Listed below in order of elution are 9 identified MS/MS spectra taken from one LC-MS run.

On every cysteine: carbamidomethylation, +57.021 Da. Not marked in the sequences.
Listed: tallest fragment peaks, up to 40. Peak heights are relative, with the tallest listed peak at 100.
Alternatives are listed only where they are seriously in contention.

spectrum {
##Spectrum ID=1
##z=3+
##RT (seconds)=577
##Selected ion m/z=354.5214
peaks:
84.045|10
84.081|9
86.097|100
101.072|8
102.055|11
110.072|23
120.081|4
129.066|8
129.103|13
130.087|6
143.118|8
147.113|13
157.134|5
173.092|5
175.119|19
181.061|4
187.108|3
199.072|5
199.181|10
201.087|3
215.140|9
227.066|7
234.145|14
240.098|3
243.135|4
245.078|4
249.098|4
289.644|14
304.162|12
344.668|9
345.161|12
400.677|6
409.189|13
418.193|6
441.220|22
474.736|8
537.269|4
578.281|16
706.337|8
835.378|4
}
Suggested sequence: ILEQHHER
Assignment confidence: high, 99%
Alternatives: none in contention
Theoretical neutral mass: 1060.5414 Da | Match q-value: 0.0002 | Protein match: Spectrin beta chain (sma-1, G5EFW3)
Marked peaks:
y1 +R: 175.119
y2 +E: 304.162
y3 +H: 441.220
y4 +H: 578.281
y4 2+: 289.644
y5 +Q: 706.337
y6 +E: 835.378
y6 2+: 418.193
y7 2+ +L: 474.736
y5-H2O 2+: 344.668
y5-NH3 2+: 345.161
y6-H2O 2+: 409.189
a2: 199.181
int. LE-CO: 215.140
int. LE: 243.135
immonium E-H2O: 84.045
immonium L/I: 86.097
immonium Q: 101.072
immonium E: 102.055
immonium H: 110.072

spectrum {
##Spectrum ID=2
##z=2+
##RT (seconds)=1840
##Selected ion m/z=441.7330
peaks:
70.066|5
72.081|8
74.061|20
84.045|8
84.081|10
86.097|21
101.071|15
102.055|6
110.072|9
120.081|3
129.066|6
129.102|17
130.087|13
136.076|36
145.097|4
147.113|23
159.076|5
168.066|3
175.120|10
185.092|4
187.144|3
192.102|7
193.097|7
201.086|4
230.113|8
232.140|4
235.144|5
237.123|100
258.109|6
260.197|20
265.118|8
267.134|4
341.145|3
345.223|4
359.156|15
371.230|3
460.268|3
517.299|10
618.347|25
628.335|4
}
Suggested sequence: TYTGAELK
Assignment confidence: high, 99%
Alternatives: none in contention
Theoretical neutral mass: 881.4494 Da | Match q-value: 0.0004 | Protein match: CUB-like domain-containing protein (mbug-1, G5EC22)
Marked peaks:
y1 +K: 147.113
y2 +L: 260.197
y5 +GAE: 517.299
y6 +T: 618.347
b2 +TY: 265.118
y1-H2O: 129.102
y1-NH3: 130.087
y3-H2O: 371.230
a1: 74.061
a2: 237.123
int. GA-CO: 101.071
int. GA: 129.066
int. TG: 159.076
int. AE: 201.086
int. TGA: 230.113
int. GAE: 258.109
int. TGAE: 359.156
immonium E-H2O: 84.045
immonium K-NH3: 84.081
immonium L/I: 86.097
immonium E: 102.055
immonium Y: 136.076

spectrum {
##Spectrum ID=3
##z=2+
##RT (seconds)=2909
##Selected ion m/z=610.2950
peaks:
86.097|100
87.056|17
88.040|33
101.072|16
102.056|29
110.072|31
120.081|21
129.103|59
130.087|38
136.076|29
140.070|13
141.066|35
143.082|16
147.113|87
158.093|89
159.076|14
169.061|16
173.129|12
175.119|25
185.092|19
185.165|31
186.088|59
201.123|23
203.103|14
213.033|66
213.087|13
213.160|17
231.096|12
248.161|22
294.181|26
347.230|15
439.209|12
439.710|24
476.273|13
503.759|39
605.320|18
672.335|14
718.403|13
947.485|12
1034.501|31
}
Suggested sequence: NASNDLEEVTK
Assignment confidence: high, 99%
Alternatives: none in contention
Theoretical neutral mass: 1218.5728 Da | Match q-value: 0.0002 | Protein match: BRO1 domain-containing protein BROX homolog (B0507.2, Q22885)
Marked peaks:
y1 +K: 147.113
y2 +T: 248.161
y3 +V: 347.230
y4 +E: 476.273
y5 +E: 605.320
y6 +L: 718.403
y9 +SND: 1034.501
b2 +NA: 186.088
y1-H2O: 129.103
y1-NH3: 130.087
b2-NH3: 169.061
a1: 87.056
a2: 158.093
int. AS-H2O: 141.066
int. AS: 159.076
int. VT-CO: 173.129
int. VT: 201.123
immonium L/I: 86.097
immonium D: 88.040
immonium E: 102.056

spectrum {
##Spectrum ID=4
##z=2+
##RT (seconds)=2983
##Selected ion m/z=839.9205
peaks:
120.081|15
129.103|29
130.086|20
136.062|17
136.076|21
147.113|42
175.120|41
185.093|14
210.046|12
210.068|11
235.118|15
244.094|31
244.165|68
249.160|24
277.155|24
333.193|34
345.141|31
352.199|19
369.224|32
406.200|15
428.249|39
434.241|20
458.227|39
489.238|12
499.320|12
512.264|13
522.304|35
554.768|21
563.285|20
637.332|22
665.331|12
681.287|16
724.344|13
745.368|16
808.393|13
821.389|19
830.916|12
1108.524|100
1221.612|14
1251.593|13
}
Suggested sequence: LTQDLPHETSEPSPK
Assignment confidence: fairly high, 90%
Alternatives: none in contention
Theoretical neutral mass: 1677.8210 Da | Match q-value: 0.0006 | Protein match: Phosphoinositide phospholipase C (CELE_R06B9.5, Q9U397)
Marked peaks:
y1 +K: 147.113
y2 +P: 244.165
y4 +PS: 428.249
y7 +TSE: 745.368
y10 +PHE: 1108.524
y10 2+: 554.768
y11 +L: 1221.612
b4: 458.227
b11: 1251.593
y1-H2O: 129.103
y1-NH3: 130.086
y13-NH3 2+: 724.344
precursor-H2O 2+: 830.916
int. PS: 185.093
int. PH: 235.118
int. QD: 244.094
int. TQD: 345.141
int. PHETSE: 681.287

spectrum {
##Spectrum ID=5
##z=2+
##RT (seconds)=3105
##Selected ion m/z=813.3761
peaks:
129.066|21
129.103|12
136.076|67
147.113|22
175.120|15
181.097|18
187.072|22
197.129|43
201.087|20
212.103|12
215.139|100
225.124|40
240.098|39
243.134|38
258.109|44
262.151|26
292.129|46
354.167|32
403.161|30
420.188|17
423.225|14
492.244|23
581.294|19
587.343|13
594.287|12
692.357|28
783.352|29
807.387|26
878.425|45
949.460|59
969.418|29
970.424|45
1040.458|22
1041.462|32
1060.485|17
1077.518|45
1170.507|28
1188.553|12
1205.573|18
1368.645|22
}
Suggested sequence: EQYQQAADTVTESR
Assignment confidence: high, 99%
Alternatives: none in contention
Theoretical neutral mass: 1624.7329 Da | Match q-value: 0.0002 | Protein match: Exocyst complex component 4 (sec-8, Q9XWS2)
Marked peaks:
y1 +R: 175.120
y2 +S: 262.151
y4 +TE: 492.244
y6 +TV: 692.357
y7 +D: 807.387
y8 +A: 878.425
y9 +A: 949.460
y10 +Q: 1077.518
y11 +Q: 1205.573
y12 +Y: 1368.645
b2 +EQ: 258.109
y10-NH3: 1060.485
y11-NH3: 1188.553
y11-H2O 2+: 594.287
b2-H2O: 240.098
b3-H2O: 403.161
int. AD: 187.072
int. QY: 292.129
int. QYQ: 420.188
immonium Y: 136.076

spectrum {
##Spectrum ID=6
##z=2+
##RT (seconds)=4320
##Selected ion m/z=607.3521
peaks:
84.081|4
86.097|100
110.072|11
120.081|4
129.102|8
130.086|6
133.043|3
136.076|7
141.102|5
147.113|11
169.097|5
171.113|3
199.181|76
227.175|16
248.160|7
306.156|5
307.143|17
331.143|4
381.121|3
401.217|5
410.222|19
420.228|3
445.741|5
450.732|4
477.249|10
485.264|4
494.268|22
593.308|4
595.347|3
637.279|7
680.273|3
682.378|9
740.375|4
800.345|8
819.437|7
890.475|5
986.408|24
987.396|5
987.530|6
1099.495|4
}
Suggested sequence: ILPAHSSLFTK
Assignment confidence: high, 99%
Alternatives: none in contention
Theoretical neutral mass: 1212.6867 Da | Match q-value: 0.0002 | Protein match: CUB_2 domain-containing protein (CELE_F54E2.1, Q9TXK1)
Marked peaks:
y1 +K: 147.113
y2 +T: 248.160
y5 +SLF: 595.347
y6 +S: 682.378
y7 +H: 819.437
y7 2+: 410.222
y8 +A: 890.475
y8 2+: 445.741
y9 +P: 987.530
y9 2+: 494.268
b2 +IL: 227.175
y1-H2O: 129.102
y1-NH3: 130.086
y7-H2O 2+: 401.217
y9-H2O 2+: 485.264
a2: 199.181
int. PA-CO: 141.102
int. PA: 169.097
int. PAH: 306.156
int. PAHSSL: 593.308
immonium K-NH3: 84.081
immonium L/I: 86.097
immonium H: 110.072
immonium F: 120.081
Likely also present: IIGEYCGLCK, charge 2, m/z 606.79; its peaks: y2 307.143, y3 420.228, y4 477.249, y5 637.279, y6 800.345, y8 986.408, y9 1099.495

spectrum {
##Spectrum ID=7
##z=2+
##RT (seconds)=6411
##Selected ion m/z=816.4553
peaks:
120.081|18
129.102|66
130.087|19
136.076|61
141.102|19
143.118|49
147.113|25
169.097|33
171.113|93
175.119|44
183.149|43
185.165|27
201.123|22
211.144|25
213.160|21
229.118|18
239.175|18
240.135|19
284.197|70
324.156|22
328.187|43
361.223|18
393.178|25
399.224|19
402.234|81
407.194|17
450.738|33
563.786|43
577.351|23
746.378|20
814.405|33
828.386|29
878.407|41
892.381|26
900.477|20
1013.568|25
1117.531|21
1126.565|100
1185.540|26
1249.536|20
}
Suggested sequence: KYDIVAQGIELPSAK
Assignment confidence: fairly high, 90%
Alternatives: none in contention
Theoretical neutral mass: 1630.8930 Da | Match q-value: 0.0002 | Protein match: Amidase domain-containing protein (CELE_Y53F4B.18, Q9NAB7)
Marked peaks:
y1 +K: 147.113
y4 +PSA: 402.234
y10: 1013.568
b3 +KYD: 407.194
y1-H2O: 129.102
y1-NH3: 130.087
y2-NH3: 201.123
y8-NH3 2+: 399.224
immonium Y: 136.076

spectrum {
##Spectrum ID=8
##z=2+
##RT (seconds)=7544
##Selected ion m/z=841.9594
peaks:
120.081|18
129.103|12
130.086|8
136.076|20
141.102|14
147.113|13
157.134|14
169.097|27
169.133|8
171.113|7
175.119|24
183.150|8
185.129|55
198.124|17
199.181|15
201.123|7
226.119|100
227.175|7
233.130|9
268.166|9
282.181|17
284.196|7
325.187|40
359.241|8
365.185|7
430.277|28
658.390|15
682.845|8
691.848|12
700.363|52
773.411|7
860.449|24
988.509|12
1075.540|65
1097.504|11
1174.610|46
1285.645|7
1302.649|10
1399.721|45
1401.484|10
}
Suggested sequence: IAVPQVSQSDLDAAIR
Assignment confidence: high, 99%
Alternatives: none in contention
Theoretical neutral mass: 1681.8999 Da | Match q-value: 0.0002 | Protein match: Germinal center kinase 1 (gck-1, H2L099)
Marked peaks:
y1 +R: 175.119
y3 +AI: 359.241
y4 +A: 430.277
y6 +LD: 658.390
y7 +D: 773.411
y8 +S: 860.449
y9 +Q: 988.509
y10 +S: 1075.540
y11 +V: 1174.610
y13 +PQ: 1399.721
y13 2+: 700.363
b2 +IA: 185.129
b3 +V: 284.196
y12-NH3: 1285.645
y13-NH3 2+: 691.848
a2: 157.134
int. AV: 171.113
int. PQ-CO: 198.124
int. PQ: 226.119
int. AVP: 268.166
int. VPQ: 325.187

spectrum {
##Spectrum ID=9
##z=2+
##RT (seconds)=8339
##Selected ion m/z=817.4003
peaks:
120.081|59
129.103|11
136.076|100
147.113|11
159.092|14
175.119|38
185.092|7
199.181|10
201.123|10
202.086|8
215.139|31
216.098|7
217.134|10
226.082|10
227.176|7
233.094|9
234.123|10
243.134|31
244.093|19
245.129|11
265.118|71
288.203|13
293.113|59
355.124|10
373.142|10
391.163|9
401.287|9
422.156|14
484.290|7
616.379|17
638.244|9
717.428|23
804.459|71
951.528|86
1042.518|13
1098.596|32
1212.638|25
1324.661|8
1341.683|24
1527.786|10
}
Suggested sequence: YEENFFSTSQLLR
Assignment confidence: high, 99%
Alternatives: none in contention
Theoretical neutral mass: 1632.7784 Da | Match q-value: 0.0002 | Protein match: Dynamin-like GTPase OPA1, mitochondrial (eat-3, Q18965)
Marked peaks:
y1 +R: 175.119
y2 +L: 288.203
y3 +L: 401.287
y5 +SQ: 616.379
y6 +T: 717.428
y7 +S: 804.459
y8 +F: 951.528
y9 +F: 1098.596
y10 +N: 1212.638
y11 +E: 1341.683
b2 +YE: 293.113
b3 +E: 422.156
y11-NH3: 1324.661
a2: 265.118
int. LL-CO: 199.181
int. SQ: 216.098
int. EN-H2O: 226.082
int. LL: 227.176
int. EN: 244.093
int. ENF: 391.163
immonium F: 120.081
immonium Y: 136.076

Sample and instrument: The study's record names Caenorhabditis elegans and Homo sapiens. The sample was digested using trypsin. MS instrument: Q Exactive HF | fragmentation: HCD.